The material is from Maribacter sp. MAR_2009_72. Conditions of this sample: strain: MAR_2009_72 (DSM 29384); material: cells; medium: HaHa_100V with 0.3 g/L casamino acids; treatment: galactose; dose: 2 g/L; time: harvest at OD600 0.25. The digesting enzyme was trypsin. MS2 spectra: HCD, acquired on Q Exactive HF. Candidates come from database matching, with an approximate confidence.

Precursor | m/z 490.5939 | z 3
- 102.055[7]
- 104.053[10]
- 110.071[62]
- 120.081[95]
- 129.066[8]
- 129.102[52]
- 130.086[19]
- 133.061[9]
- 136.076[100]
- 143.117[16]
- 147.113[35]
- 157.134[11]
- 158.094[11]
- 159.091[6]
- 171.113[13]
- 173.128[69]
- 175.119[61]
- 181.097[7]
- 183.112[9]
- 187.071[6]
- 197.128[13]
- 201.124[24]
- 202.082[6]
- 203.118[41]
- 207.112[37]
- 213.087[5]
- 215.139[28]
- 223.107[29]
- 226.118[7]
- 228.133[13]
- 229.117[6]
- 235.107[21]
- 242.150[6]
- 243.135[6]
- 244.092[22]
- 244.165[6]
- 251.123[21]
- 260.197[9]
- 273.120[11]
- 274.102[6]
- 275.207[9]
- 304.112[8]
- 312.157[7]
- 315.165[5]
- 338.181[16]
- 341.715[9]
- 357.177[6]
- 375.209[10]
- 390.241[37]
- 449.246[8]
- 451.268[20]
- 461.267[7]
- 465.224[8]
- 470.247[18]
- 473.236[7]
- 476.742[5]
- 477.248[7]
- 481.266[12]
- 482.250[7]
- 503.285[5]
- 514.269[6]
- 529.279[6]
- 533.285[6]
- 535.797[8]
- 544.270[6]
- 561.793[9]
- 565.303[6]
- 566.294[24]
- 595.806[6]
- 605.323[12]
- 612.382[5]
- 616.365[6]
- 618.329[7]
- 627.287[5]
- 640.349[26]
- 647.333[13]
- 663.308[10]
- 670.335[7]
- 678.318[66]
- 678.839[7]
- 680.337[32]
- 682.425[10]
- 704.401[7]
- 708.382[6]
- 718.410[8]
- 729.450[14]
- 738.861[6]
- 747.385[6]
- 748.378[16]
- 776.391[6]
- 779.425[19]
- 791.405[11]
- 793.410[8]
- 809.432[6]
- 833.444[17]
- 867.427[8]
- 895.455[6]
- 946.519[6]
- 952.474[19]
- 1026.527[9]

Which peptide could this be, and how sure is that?
YAIGLGFTGEKADK
Match confidence: 99%

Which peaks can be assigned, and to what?
147.113 y1, 461.267 y4, 647.333 y6, 748.378 y7, 895.455 y8, 952.474 y9, 476.742 y9^2, 533.285 y10^2, 561.793 y11^2, 618.329 y12^2, 235.107 b2, 129.102 y1-H2O, 130.086 y1-NH3, 315.165 y3-H2O, 595.806 b12-H2O^2, 207.112 a2, 228.133 internal GLG, 242.150 internal AIG, 102.055 immonium E, 120.081 immonium F, 136.076 immonium Y
Further peaks fit a co-eluting peptide: SYIINLEK/2 at m/z 490.28, with 503.285 y4, 616.365 y5, 704.401 b6, 729.450 y6, 833.444 b7